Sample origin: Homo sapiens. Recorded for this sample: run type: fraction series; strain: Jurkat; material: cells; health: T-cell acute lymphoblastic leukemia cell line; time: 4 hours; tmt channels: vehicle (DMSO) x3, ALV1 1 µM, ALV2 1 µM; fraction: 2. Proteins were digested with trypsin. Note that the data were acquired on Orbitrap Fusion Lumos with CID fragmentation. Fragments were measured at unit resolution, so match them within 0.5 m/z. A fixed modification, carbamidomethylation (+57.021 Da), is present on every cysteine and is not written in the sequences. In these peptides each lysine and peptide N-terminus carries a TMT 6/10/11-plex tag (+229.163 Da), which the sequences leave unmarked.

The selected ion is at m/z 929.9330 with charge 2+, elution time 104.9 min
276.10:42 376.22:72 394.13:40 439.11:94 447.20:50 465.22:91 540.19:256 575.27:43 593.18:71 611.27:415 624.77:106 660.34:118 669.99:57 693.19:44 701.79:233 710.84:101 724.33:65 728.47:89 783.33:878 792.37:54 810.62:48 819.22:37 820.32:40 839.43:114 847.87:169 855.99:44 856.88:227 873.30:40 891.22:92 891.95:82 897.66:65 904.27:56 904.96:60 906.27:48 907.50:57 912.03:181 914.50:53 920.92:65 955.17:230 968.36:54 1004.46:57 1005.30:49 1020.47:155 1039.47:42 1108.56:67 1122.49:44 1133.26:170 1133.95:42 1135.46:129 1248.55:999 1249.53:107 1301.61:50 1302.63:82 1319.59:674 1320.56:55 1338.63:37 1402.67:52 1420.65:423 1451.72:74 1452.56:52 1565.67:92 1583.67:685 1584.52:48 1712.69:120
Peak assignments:
- 276.10: y2 +EQ
- 439.11: y3 +Y
- 540.19: y4 +T
- 611.27: y5 +A
- 724.33: y6 +I
- 839.43: y7 +D
- 968.36: y8 +E
- 1039.47: y9 +A
- 820.32: b5
- 891.22: b6 +A
- 1020.47: b7 +E
- 1135.46: b8 +D
- 1248.55: b9 +I
- 1319.59: b10 +A
- 1420.65: b11 +T
- 1583.67: b12 +Y
- 1712.69: b13 +E
- 593.18: y5-18
- 873.30: b6-18
- 1301.61: b10-18
- 1402.67: b11-18
- 1565.67: b12-18
- 792.37: a5
- 920.92: prec-18^2
- 1249.53: b9 M+1
- 1320.56: b10 M+1
- 1584.52: b12 M+1
Match: LSTCEAEDIATYEQ (99%)
PTMs: only the fixed ones | Mass error: +0.5 ppm | Backbone bonds with an ion: 9 of 13 | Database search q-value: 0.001 | Protein match: Small ribosomal subunit protein mS27 (MRPS27, Q92552) | Precursor neutral mass: 1857.851 Da | Cleavage: one end was not made by the enzyme